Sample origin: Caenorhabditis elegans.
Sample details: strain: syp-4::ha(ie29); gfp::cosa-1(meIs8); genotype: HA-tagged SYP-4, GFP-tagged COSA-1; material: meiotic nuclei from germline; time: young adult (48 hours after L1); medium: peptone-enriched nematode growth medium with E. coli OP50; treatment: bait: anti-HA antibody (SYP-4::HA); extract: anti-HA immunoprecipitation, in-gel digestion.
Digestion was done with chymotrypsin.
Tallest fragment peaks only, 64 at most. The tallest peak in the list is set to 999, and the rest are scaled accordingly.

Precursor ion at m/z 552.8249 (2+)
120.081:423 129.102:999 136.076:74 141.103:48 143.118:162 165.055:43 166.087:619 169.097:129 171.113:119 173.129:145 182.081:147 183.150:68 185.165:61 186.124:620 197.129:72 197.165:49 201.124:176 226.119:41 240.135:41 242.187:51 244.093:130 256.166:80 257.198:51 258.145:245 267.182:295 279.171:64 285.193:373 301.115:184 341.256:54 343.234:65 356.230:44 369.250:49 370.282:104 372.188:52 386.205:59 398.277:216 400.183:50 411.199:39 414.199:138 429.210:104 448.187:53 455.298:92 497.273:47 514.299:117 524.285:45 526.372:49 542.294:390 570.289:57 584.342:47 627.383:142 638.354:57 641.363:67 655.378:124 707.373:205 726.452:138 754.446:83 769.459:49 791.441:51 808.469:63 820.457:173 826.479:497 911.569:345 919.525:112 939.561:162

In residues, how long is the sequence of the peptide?
10 residues long.

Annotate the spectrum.
166.087 = y1 +F | 279.171 = y2 +I | 707.373 = y6 | 820.457 = y7 +I | 919.525 = y8 +V | 186.124 = b2 +GK | 285.193 = b3 +V | 398.277 = b4 +I | 526.372 = b5 +K | 769.459 = b7 +NE | 826.479 = b8 +G | 939.561 = b9 +I | 169.097 = b2-NH3 | 267.182 = b3-H2O | 808.469 = b8-H2O | 257.198 = a3 | 370.282 = a4 | 911.569 = a9 | 143.118 = internal GI-CO | 171.113 = internal GI | 242.187 = internal IK | 244.093 = internal NE | 301.115 = internal NEG | 341.256 = internal KVI | 356.230 = internal IKN | 372.188 = internal KNE | 414.199 = internal NEGI | 429.210 = internal KNEG | 455.298 = internal VIKN | 120.081 = imm. F

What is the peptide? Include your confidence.
GKVIKNEGIF
Posterior probability: 99%

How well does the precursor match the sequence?
Since the calculated m/z is 552.8242, the error works out to +1.2 ppm.